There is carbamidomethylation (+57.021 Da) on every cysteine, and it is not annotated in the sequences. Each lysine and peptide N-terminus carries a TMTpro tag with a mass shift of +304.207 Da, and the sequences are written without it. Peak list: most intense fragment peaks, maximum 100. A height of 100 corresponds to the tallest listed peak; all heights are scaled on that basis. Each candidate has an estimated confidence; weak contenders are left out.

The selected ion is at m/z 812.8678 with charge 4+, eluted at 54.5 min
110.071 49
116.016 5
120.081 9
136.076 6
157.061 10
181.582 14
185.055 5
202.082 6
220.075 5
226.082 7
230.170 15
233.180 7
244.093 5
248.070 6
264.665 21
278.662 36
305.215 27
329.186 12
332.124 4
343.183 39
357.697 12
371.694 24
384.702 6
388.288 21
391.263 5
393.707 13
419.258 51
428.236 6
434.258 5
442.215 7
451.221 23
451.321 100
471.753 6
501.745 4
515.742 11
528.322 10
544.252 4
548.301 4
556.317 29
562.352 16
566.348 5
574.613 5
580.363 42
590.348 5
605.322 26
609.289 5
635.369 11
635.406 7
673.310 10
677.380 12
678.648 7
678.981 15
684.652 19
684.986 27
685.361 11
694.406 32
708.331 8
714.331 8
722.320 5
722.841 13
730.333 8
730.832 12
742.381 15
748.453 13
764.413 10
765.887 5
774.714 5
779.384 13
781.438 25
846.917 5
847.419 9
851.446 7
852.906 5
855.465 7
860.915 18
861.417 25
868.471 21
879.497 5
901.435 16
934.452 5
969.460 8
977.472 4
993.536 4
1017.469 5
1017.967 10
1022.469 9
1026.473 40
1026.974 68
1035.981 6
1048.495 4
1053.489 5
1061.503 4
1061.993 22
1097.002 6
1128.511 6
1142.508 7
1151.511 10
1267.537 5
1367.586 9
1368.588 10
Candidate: NHETDEGSNRLYFS(+79.97)DACSSNEK
Match probability: 99%
Molecular formula: C119[13C]14H205N34[15N]4O52PS; Monoisotopic mass: 3247.4374 Da; Mass error: +1.4 ppm; Explained intensity: 62%; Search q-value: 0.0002; Protein: Regulator of chromosome condensation, putative (PF3D7_0418600, Q8I1Q1); Protein positions: 912-933; Protein's organism: Plasmodium falciparum; Measured neutral mass: 3247.442 Da
Peak identities: 110.071 (imm(H)); 120.081 (imm(F)); 136.076 (imm(Y)); 202.082 (int(SN)); 220.075 (int(CS-CO)); 226.082 (int(NE-H2O)); 244.093 (int(NE)); 248.070 (int(CS)); 278.662 (b2^2); 305.215 (intact tag); 343.183 (b3^2); 384.702 (b4-H2O^2); 391.263 (a1); 393.707 (b4^2); 419.258 (b1); 442.215 (b5-H2O^2); 451.221 (b5^2); 451.321 (y1); 515.742 (b6^2); 528.322 (a2); 544.252 (b7^2); 556.317 (b2); 562.352 (y2-H2O); 580.363 (y2); 677.380 (y3-NH3); 685.361 (b3); 694.406 (y3); 714.331 (b10-NH3^2); 722.841 (b10^2); 764.413 (y4-NH3); 779.384 (b11^2); 781.438 (y4); 851.446 (y5-NH3); 860.915 (b12^2); 861.417 (b12^2 M+1); 868.471 (y5); 901.435 (b5); 934.452 (b13^2); 1026.473 (b15-H3PO4^2); 1026.974 (b15-H3PO4^2 M+1); 1061.993 (b16-H3PO4^2)

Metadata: The sample was obtained from Plasmodium falciparum 3D7. Experimental condition: strain: 3D7; material: schizonts; treatment: compound 2 for 2 h then washout for 15 min; extract: phosphopeptides (SMOAC TiO2 and Fe-NTA), high pH reversed-phase fraction; tmt mix: PKG-GFP control, pkg T695A and pkg T695E lines (rapamycin treated), 3 biological x 2 technical replicates; fraction: 4. Enzyme used for proteolysis: trypsin. Recorded with HCD fragmentation (instrument: Orbitrap Eclipse).